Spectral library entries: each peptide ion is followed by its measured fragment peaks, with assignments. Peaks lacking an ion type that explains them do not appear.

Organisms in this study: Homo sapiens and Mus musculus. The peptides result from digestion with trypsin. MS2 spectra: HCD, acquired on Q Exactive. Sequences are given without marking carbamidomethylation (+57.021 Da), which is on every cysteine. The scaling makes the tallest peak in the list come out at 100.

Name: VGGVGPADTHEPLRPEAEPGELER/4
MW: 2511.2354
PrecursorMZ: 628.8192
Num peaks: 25
175.119 20 y1+
186.124 6 a3+
214.119 27 b3+
226.118 14 int GPA
271.141 6 int GGVG
284.124 5 int PAD
341.146 9 int GPAD
658.990 5 y17+++
700.365 19 y6+
715.020 37 y19+++
734.027 100 y20+++
746.894 53 y13++
767.047 9 y21+++
767.385 15 y21+++ isotope
786.061 17 y22+++
802.408 6 y14-H2O++
805.065 45 y23+++
811.414 26 y14++
879.943 25 y15++
930.466 20 y16++
987.982 16 y17++
1023.499 16 y18++
1072.025 18 y19++
1100.538 15 y20++
1126.534 9 y10+
Probability correct: 0.99